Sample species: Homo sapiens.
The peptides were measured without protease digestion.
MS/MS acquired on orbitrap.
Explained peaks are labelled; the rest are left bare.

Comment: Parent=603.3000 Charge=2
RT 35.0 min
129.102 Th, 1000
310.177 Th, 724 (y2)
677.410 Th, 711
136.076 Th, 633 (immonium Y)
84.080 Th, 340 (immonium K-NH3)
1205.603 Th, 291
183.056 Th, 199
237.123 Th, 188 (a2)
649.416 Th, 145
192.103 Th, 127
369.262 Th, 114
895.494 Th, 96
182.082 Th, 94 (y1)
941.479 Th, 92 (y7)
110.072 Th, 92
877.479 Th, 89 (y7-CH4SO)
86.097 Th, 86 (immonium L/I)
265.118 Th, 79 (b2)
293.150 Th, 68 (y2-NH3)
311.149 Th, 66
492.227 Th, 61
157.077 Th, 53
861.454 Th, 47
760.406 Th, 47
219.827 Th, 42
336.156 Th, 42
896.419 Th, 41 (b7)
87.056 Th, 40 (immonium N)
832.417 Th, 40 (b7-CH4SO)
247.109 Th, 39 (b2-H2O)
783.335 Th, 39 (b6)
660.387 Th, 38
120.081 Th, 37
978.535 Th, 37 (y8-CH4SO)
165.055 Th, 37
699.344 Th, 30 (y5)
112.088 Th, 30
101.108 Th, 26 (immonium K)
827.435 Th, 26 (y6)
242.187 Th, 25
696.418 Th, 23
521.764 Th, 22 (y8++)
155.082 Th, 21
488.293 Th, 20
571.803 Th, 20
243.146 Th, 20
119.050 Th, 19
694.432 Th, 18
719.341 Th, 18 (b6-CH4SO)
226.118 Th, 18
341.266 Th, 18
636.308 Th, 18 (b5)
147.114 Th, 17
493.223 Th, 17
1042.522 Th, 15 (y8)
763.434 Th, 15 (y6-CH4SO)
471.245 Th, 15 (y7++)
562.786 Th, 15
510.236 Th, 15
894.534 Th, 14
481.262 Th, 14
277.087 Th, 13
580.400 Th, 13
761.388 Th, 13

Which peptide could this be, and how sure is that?
YTNKEM[+15.9949]LKY
Confidence: very strong